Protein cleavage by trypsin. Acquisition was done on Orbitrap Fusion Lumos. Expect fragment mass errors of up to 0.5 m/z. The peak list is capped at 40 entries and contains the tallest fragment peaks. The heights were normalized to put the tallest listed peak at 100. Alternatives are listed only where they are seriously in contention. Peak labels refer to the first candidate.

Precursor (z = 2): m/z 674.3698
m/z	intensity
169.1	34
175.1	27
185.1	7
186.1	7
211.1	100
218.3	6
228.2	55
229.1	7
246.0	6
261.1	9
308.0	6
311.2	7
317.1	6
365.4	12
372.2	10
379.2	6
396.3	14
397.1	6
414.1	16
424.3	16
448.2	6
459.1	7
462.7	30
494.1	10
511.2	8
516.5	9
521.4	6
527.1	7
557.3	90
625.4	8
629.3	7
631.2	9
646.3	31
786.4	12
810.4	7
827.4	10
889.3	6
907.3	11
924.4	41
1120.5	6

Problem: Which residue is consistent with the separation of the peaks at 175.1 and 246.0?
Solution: The interval measures 70.9 and matches alanine (A), residue mass 71.0.

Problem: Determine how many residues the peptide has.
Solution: Residues: 13.

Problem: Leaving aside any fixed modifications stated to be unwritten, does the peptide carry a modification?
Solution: No.

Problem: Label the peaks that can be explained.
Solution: y1 +R (175.1), y2 +A (246.0), y3 +A (317.1), y8 (827.4), y9 +P (924.4), y9 2+ (462.7), y11 +PV (1120.5), b2 +AR (228.2), b4 +PV (424.3), b5 +P (521.4), b8 +PPA (786.4), b10 2+ +MN (516.5), y8-NH3 (810.4), b2-NH3 (211.1), b3-NH3 (308.0), a4 (396.3), y8 2+ or y4-NH3 (414.1)

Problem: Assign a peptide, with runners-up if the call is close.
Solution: ARPVPPPAMNAAR, probability 99%